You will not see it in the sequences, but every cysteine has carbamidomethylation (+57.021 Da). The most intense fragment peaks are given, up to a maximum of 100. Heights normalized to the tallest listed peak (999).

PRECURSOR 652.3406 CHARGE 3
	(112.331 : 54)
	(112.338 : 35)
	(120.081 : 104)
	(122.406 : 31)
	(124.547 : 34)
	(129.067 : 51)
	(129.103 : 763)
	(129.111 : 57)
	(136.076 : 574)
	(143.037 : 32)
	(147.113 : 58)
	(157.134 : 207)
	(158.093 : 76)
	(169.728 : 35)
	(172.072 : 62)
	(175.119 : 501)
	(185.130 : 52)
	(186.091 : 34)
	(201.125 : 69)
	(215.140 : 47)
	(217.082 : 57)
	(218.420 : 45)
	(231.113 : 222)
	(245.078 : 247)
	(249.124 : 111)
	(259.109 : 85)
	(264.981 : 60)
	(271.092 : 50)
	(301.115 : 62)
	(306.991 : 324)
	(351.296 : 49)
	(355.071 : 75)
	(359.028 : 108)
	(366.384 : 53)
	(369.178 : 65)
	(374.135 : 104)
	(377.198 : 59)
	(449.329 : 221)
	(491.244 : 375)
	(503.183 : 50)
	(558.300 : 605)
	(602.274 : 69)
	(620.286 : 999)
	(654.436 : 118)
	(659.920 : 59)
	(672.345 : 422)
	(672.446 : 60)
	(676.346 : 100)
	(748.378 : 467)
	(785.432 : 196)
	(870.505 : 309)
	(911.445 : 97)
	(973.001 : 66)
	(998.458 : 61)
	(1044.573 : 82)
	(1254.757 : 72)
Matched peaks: y1 +R 175.119; y3 +AM 377.198; y4 +N 491.244; y5 +E 620.286; y6 +K 748.378; y7 +Y 911.445; b2 +AL 185.130; b6 654.436; b8 +TD 870.505; b10 +SS 1044.573; y1-NH3 158.093; y5-H2O 602.274; a2 157.134; internal TV 201.125; internal IT 215.140; internal TD 217.082; immonium Y 136.076
Top hit: ALRTVITDSSYKENAMR
Reliability: 99%
Runners-up: nothing close
Modified residues: none
Chemical formula: C82H139N25O28S
Precursor error: +2.9 ppm
Matched intensity: 46%
Cleavages seen: 9 of 16
Protein match: UDP-glucuronosyltransferase 2A3 (UGT2A3, Q6UWM9)
Location: 426-442
Protein's organism: Homo sapiens

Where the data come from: The origin of the sample is Homo sapiens. Peptides were generated by digestion with trypsin. Precursors were fragmented using HCD.